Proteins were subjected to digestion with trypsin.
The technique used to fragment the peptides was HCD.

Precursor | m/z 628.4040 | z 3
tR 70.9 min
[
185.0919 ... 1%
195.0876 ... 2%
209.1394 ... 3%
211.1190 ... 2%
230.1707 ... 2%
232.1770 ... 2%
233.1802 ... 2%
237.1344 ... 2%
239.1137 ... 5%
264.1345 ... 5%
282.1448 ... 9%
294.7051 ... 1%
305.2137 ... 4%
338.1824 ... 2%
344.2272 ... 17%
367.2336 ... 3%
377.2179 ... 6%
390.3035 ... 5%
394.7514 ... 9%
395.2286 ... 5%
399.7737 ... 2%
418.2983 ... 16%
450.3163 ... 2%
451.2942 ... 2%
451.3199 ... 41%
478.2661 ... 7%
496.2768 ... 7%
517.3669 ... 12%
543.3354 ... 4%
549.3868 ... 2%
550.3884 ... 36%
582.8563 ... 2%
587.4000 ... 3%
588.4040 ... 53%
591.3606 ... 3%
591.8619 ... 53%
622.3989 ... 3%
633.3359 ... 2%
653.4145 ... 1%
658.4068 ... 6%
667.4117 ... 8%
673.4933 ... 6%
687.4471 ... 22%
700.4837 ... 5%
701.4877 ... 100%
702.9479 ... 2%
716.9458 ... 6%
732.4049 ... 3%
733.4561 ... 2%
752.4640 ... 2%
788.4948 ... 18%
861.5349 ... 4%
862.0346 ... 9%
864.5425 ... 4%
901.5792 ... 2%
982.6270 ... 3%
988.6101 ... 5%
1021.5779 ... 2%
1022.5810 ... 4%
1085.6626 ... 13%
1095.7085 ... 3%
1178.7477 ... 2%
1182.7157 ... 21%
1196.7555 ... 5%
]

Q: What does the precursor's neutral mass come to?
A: 1882.190 Da, from (m/z − 1.00728) × 3.

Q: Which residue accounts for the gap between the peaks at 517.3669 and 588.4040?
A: The spacing of 71.0371 matches alanine (A), whose residue mass is 71.0371.

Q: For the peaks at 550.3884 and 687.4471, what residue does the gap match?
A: The interval measures 137.0587 and matches histidine (H), residue mass 137.0589.

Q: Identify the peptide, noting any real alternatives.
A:
1. [TMTpro]-IVAIPPSITHVK[TMTpro] (99%)

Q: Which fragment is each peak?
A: 185.0919 -> int PS | 209.1394 -> int HV-CO | 211.1190 -> int TH-CO | 237.1344 -> int HV | 239.1137 -> int TH | 264.1345 -> int PPS-H2O | 282.1448 -> int PPS | 305.2137 -> whole tag | 338.1824 -> int THV | 344.2272 -> y3++ | 390.3035 -> a1+ | 394.7514 -> y4++ | 395.2286 -> int IPPS | 418.2983 -> b1+ | 451.2942 -> y5++ | 451.3199 -> y1+ | 496.2768 -> int PPSIT | 517.3669 -> b2+ | 543.3354 -> y7++ | 550.3884 -> y2+ | 582.8563 -> y8-H2O++ | 588.4040 -> b3+ | 591.8619 -> y8++ | 622.3989 -> precursor-H2O+++ | 633.3359 -> int PPSITH | 658.4068 -> b10-H2O++ | 667.4117 -> b10++ | 673.4933 -> a4+ | 687.4471 -> y3+ | 701.4877 -> b4+ | 716.9458 -> b11++ | 733.4561 -> y11++ | 788.4948 -> y4+ | 901.5792 -> y5+ | 982.6270 -> b7+ | 988.6101 -> y6+ | 1085.6626 -> y7+ | 1095.7085 -> b8+ | 1178.7477 -> b9-H2O+ | 1182.7157 -> y8+ | 1196.7555 -> b9+

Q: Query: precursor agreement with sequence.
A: Calculated m/z 628.4040 implies an error of 0.0 ppm.

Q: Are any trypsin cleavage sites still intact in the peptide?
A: Missed cleavages: none.

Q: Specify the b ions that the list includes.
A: b1, b2, b3, b4, b7, b8, b9, b10 and b11.

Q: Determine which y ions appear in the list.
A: y1, y2, y3, y4, y5, y6, y7, y8 and y11.